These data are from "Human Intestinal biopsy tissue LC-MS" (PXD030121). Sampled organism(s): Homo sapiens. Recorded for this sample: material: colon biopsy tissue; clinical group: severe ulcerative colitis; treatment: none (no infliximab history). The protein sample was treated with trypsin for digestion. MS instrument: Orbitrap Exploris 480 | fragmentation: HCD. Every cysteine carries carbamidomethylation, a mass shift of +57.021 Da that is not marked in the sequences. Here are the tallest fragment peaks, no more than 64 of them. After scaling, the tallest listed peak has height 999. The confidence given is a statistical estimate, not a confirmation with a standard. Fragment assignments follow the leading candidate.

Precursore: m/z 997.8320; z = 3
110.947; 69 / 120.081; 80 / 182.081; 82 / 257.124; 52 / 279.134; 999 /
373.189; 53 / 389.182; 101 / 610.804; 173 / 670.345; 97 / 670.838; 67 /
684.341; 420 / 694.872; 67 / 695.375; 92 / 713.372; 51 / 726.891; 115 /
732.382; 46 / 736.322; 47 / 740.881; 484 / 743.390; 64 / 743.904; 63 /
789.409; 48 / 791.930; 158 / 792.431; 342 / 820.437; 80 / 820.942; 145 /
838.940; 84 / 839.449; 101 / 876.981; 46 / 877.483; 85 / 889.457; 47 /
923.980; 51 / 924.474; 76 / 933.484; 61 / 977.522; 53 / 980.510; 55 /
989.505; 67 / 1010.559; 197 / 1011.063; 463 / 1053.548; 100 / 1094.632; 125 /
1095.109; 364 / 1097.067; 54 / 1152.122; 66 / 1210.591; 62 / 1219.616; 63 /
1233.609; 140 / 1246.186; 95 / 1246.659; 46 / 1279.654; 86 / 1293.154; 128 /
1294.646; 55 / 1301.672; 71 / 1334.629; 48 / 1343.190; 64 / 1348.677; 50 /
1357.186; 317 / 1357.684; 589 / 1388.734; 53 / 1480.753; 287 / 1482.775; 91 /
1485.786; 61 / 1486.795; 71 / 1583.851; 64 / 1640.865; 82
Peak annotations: 279.134 [y2], 1357.684 [b25^2+ isotope], 740.881 [b13^2+], 684.341 [b12^2+], 1357.186 [b25^2+], 1480.753 [b13], 610.804 [b11^2+], 1293.154 [b24^2+], 839.449 [b15^2+ isotope], 389.182 [y3-18], 1053.548 [b19^2+], 838.940 [b15^2+], 182.081 [y1], 120.081 [b2-17^2+], 924.474 [b17-17^2+], 1219.616 [b23^2+], 980.510 [b18-18^2+], 1097.067 [b20^2+], 977.522 [b8], 373.189 [FQP internal], 923.980 [b17-18^2+], 1348.677 [b25-17^2+], 789.409 [b14^2+], 889.457 [b16^2+]
Possible sequences:
1. RVVQELDHGGEFIPVTSLQSSTGFQPY - 99%
PTMs: none
Formula: C134H203N35O43
Theoretical neutral mass: 2990.4774 Da
Matched intensity: 52%
Bond coverage: 13 of 26
Termini: one end was not made by the enzyme